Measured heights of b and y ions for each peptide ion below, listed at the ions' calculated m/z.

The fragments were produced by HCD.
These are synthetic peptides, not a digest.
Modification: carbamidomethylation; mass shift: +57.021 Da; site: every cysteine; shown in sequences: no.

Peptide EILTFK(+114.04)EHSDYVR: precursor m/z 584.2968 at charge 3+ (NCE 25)
m/z:175.119 h:0.03 annotation:y1
m/z:243.134 h:0.15 annotation:b2
m/z:356.218 h:0.03 annotation:b3
m/z:388.688 h:0.02 annotation:y6 2+
m/z:437.251 h:0.03 annotation:y3
m/z:453.209 h:0.04 annotation:y7 2+
m/z:552.278 h:0.02 annotation:y4
m/z:574.278 h:0.25 annotation:y8 2+
m/z:639.310 h:0.06 annotation:y5
m/z:647.812 h:0.57 annotation:y9 2+
m/z:698.336 h:1.00 annotation:y10 2+
m/z:754.878 h:0.93 annotation:y11 2+
m/z:776.369 h:0.04 annotation:y6
m/z:905.411 h:0.04 annotation:y7
m/z:1147.549 h:0.01 annotation:y8

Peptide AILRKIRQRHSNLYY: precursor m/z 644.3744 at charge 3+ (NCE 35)
m/z:182.081 h:1.00 annotation:y1
m/z:185.128 h:0.28 annotation:b2
m/z:298.213 h:0.03 annotation:b3
m/z:345.145 h:0.64 annotation:y2
m/z:426.301 h:0.19 annotation:b7 2+
m/z:454.314 h:0.11 annotation:b4
m/z:490.330 h:0.08 annotation:b8 2+
m/z:568.380 h:0.36 annotation:b9 2+
m/z:582.409 h:0.06 annotation:b5
m/z:675.357 h:0.08 annotation:y10 2+
m/z:680.426 h:0.14 annotation:b11 2+
m/z:737.447 h:0.47 annotation:b12 2+
m/z:739.405 h:0.25 annotation:y11 2+
m/z:793.989 h:0.28 annotation:b13 2+
m/z:796.362 h:0.08 annotation:y6
m/z:873.997 h:0.08 annotation:y13 2+
m/z:952.464 h:0.06 annotation:y7
m/z:1080.522 h:0.06 annotation:y8

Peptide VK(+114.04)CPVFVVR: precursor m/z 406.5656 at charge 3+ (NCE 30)
m/z:175.119 h:0.22 annotation:y1
m/z:251.626 h:0.05 annotation:b3 2+
m/z:274.187 h:0.13 annotation:y2
m/z:300.152 h:0.03 annotation:b4 2+
m/z:342.214 h:0.07 annotation:b2
m/z:373.256 h:0.27 annotation:y3
m/z:502.244 h:0.49 annotation:b3
m/z:520.324 h:1.00 annotation:y4
m/z:599.297 h:0.05 annotation:b4
m/z:619.393 h:0.02 annotation:y5
m/z:698.365 h:0.04 annotation:b5
m/z:716.445 h:0.04 annotation:y6

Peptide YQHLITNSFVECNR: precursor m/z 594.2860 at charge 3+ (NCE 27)
m/z:175.119 h:0.05 annotation:y1
m/z:289.162 h:0.05 annotation:y2
m/z:292.129 h:0.02 annotation:b2
m/z:339.155 h:0.14 annotation:y5 2+
m/z:412.690 h:0.05 annotation:y6 2+
m/z:429.188 h:0.05 annotation:b3
m/z:435.727 h:0.02 annotation:b7 2+
m/z:449.193 h:0.28 annotation:y3
m/z:456.206 h:0.02 annotation:y7 2+
m/z:479.243 h:0.12 annotation:b8 2+
m/z:542.272 h:0.12 annotation:b4
m/z:552.777 h:0.05 annotation:b9 2+
m/z:578.235 h:1.00 annotation:y4
m/z:655.356 h:0.14 annotation:b5
m/z:677.304 h:0.98 annotation:y5
m/z:756.404 h:0.05 annotation:b6
m/z:824.372 h:0.19 annotation:y6
m/z:870.447 h:0.05 annotation:b7
m/z:911.404 h:0.07 annotation:y7
m/z:957.479 h:0.21 annotation:b8
m/z:1104.547 h:0.07 annotation:b9

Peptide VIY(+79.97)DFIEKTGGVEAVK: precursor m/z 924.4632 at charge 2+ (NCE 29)
m/z:147.113 h:0.37 annotation:y1
m/z:213.160 h:0.46 annotation:b2
m/z:246.181 h:0.39 annotation:y2
m/z:317.218 h:0.39 annotation:y3
m/z:446.261 h:0.28 annotation:y4
m/z:456.189 h:0.42 annotation:b3
m/z:545.329 h:0.04 annotation:y5
m/z:565.824 h:0.04 annotation:y11 2+
m/z:571.216 h:0.84 annotation:b4
m/z:602.351 h:0.15 annotation:y6
m/z:639.359 h:0.10 annotation:y12 2+
m/z:659.372 h:0.48 annotation:y7
m/z:696.872 h:0.10 annotation:y13 2+
m/z:718.285 h:0.74 annotation:b5
m/z:760.420 h:0.74 annotation:y8
m/z:766.358 h:0.09 annotation:b13 2+
m/z:801.876 h:0.14 annotation:b14 2+
m/z:818.387 h:0.67 annotation:y14 2+
m/z:831.369 h:0.22 annotation:b6
m/z:874.929 h:0.32 annotation:y15 2+
m/z:888.515 h:0.68 annotation:y9
m/z:960.411 h:0.20 annotation:b7
m/z:1017.557 h:1.00 annotation:y10
m/z:1088.506 h:0.05 annotation:b8
m/z:1130.642 h:0.49 annotation:y11
m/z:1189.554 h:0.07 annotation:b9
m/z:1277.710 h:0.23 annotation:y12
m/z:1392.737 h:0.15 annotation:y13
m/z:1402.665 h:0.05 annotation:b12
m/z:1531.708 h:0.05 annotation:b13
m/z:1602.745 h:0.05 annotation:b14
m/z:1635.767 h:0.10 annotation:y14

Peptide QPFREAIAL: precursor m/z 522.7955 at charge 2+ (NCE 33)
m/z:132.102 h:1.00 annotation:y1
m/z:203.139 h:0.95 annotation:y2
m/z:316.223 h:0.04 annotation:y3
m/z:365.188 h:0.02 annotation:b6 2+
m/z:421.730 h:0.02 annotation:b7 2+
m/z:457.248 h:0.65 annotation:b8 2+
m/z:672.404 h:0.16 annotation:y6
m/z:729.368 h:0.11 annotation:b6
m/z:819.472 h:0.37 annotation:y7
m/z:842.452 h:0.19 annotation:b7
m/z:913.489 h:0.12 annotation:b8
m/z:916.525 h:0.16 annotation:y8

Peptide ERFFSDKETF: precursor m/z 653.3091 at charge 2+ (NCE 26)
m/z:166.086 h:0.14 annotation:y1
m/z:267.134 h:0.42 annotation:y2
m/z:286.151 h:0.05 annotation:b2
m/z:396.177 h:0.05 annotation:y3
m/z:433.219 h:0.03 annotation:b3
m/z:455.725 h:0.04 annotation:b7 2+
m/z:520.246 h:0.59 annotation:b8 2+
m/z:524.271 h:0.09 annotation:y4
m/z:570.770 h:1.00 annotation:b9 2+
m/z:580.288 h:0.21 annotation:b4
m/z:588.788 h:0.17 annotation:y9 2+
m/z:639.298 h:0.02 annotation:y5
m/z:667.320 h:0.10 annotation:b5
m/z:726.330 h:0.03 annotation:y6
m/z:782.347 h:0.36 annotation:b6
m/z:873.399 h:0.02 annotation:y7
m/z:910.442 h:0.34 annotation:b7
m/z:1020.467 h:0.03 annotation:y8
m/z:1039.484 h:0.35 annotation:b8
m/z:1140.532 h:0.01 annotation:b9

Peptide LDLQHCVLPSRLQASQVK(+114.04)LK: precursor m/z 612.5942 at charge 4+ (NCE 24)
m/z:229.118 h:0.06 annotation:b2
m/z:260.197 h:0.02 annotation:y2
m/z:384.179 h:0.02 annotation:b6 2+
m/z:433.713 h:0.09 annotation:b7 2+
m/z:490.255 h:0.08 annotation:b8 2+
m/z:502.335 h:0.05 annotation:y3
m/z:527.986 h:0.01 annotation:y13 3+
m/z:601.403 h:0.05 annotation:y4
m/z:660.039 h:0.05 annotation:y16 3+
m/z:686.407 h:0.02 annotation:y11 2+
m/z:702.725 h:0.03 annotation:y17 3+
m/z:729.462 h:0.03 annotation:y5
m/z:734.933 h:1.00 annotation:y12 2+
m/z:740.420 h:0.27 annotation:y18 3+
m/z:767.350 h:0.01 annotation:b6
m/z:778.762 h:0.29 annotation:y19 3+
m/z:780.919 h:0.01 annotation:b13 2+
m/z:791.475 h:0.10 annotation:y13 2+
m/z:816.438 h:0.03 annotation:b14 2+
m/z:841.010 h:0.02 annotation:y14 2+
m/z:859.954 h:0.02 annotation:b15 2+
m/z:866.419 h:0.18 annotation:b7
m/z:921.025 h:0.01 annotation:y15 2+
m/z:923.983 h:0.03 annotation:b16 2+
m/z:973.517 h:0.01 annotation:b17 2+
m/z:979.503 h:0.04 annotation:b8